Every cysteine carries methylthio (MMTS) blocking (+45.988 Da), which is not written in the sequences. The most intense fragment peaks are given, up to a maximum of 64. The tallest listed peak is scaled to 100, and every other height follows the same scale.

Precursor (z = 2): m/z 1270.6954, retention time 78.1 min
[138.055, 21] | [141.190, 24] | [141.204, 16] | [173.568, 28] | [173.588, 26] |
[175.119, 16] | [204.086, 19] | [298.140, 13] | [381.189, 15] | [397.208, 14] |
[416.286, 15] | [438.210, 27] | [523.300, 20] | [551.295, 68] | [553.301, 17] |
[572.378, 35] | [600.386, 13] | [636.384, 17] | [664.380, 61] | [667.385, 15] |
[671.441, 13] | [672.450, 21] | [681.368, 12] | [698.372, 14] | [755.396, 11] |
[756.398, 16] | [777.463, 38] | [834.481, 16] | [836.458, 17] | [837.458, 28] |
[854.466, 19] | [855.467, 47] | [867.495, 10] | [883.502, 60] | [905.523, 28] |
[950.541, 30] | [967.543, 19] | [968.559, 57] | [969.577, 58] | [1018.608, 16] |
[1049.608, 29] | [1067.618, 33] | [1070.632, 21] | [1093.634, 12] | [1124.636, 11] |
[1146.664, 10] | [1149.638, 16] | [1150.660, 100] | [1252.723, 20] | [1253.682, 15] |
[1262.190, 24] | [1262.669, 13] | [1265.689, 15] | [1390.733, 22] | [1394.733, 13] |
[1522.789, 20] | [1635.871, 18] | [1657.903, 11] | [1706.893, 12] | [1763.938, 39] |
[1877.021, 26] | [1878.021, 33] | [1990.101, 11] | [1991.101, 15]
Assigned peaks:
175.119  y1
381.189  b4
397.208  int. LPGE
438.210  b5
523.300  a6
551.295  b6
600.386  y5
636.384  a7
664.380  b7
777.463  b8
834.481  b9
883.502  y8
905.523  b10
1018.608  b11
1093.634  y10
1146.664  b12
1150.660  y11
1262.190  precursor-NH3²⁺
1265.689  y12
1390.733  b14
1394.733  y13
1522.789  y14
1635.871  y15
1657.903  b17
1763.938  y17
1877.021  y18
1878.021  y18 13C
1990.101  y19
1991.101  y19 13C
Peptide call: AATHGLILGALQEDGPLPGELAQLR
Assignment confidence: 0.99
PTMs: none; Formula: C112H186N32O35; Calculated monoisotopic mass: 2539.3758 Da; Precursor error: +0.2 ppm; Cleavages seen: 15 of 24; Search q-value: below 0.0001; Protein match: RUS family member 1 (Rusf1, A0A0R4J0B5); Protein positions: 379-403; Taxon: Mus musculus; Neutral mass: 2539.376 Da; Residues the ladder does not order: A1-H4, P16-L17, P18-E20, L21-L24

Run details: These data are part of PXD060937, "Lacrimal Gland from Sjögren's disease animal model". organism=Mus musculus. The sample: material: lacrimal gland; strain: NOR/LtJ (NOD-derived); health: Sjögren's disease model (dry eye); time: 38 weeks of age; extract: urea lysate, S-Trap tryptic digest. The protease used was trypsin. Peptides were fragmented with HCD and the spectra were recorded on Orbitrap Fusion ETD.